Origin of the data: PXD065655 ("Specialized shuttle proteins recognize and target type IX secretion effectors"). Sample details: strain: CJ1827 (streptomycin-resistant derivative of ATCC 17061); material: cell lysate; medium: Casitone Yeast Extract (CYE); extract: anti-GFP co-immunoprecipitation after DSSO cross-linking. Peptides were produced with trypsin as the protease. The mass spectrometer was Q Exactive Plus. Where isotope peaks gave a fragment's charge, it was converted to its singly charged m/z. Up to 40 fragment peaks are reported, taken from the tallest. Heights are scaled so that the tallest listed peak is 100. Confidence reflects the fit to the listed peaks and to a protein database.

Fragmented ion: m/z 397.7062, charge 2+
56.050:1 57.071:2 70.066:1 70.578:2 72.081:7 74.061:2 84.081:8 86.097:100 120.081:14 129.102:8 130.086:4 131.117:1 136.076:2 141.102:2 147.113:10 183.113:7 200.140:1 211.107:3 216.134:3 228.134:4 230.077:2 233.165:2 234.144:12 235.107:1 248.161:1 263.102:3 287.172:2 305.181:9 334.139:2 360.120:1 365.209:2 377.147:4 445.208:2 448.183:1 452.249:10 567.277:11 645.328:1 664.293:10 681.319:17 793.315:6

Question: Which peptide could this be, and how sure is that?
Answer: LNDFASK (prob. 99%)

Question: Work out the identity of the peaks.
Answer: L/I immonium 86.097, y6 681.319, F immonium 120.081, y2 234.144, y5 567.277, y4 452.249, y6-NH3 664.293, y1 147.113, y3 305.181, y1-H2O 129.102, K-NH3 immonium 84.081, y1-NH3 130.086, int(NDF) 377.147, b2 228.134, y2-H2O 216.134, b2-NH3 211.107, int(DF) 263.102, int(ND) 230.077, int(DFA) 334.139, y3-H2O 287.172, int(NDFA) 448.183, int(DF-CO) 235.107, a2 200.140

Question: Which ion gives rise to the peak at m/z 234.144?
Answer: It is y2 at m/z 234.144: the last 2 residues (SK), charge 1+.

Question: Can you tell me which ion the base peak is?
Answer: Peak m/z 86.097 -> L/I immonium: the immonium ion of leucine or isoleucine.

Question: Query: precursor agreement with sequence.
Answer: Calc. m/z 397.7058, error +1.0 ppm.

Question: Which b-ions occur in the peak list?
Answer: b2.